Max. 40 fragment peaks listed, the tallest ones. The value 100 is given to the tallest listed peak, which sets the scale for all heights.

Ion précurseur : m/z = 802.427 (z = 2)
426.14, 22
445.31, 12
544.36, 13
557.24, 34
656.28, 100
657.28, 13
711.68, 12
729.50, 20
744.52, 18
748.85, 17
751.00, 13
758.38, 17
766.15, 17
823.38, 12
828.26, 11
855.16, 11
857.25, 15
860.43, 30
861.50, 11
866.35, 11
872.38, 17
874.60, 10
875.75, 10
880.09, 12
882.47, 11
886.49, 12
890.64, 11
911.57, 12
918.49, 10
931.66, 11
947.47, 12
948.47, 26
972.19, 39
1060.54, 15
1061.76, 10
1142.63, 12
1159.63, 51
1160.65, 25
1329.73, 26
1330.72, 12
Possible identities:
- DLGKNQGFSLVGIQGA: 99%
Chemical formula: C70H114N20O23
Calculated mass: 1602.8366 Da
Share of listed intensity explained: 51%
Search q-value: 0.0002
Neutral mass: 1602.839 Da
Order not fixed by the main ion series: D1-Q6, G7-F8, G12-I13, G15-A16
Assignments:
mz,ion
656.28,b(6)
1159.63,b(11)
860.43,b(8)
1329.73,b(13)
948.47,y(10)
1160.65,b(11) M+1
729.50,b(14)^2+
744.52,y(8)
1060.54,b(10)
544.36,y(6)
445.31,y(5)
1330.72,b(13) M+1
947.47,b(9)
1142.63,b(11)-NH3
861.50,b(8) M+1

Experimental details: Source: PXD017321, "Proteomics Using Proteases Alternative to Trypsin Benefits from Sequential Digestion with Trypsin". Taxonomy: Schizosaccharomyces pombe OY26. Recorded with CID fragmentation (instrument: LTQ Orbitrap Elite). Fragment masses are of low resolution, good to about 0.5 m/z.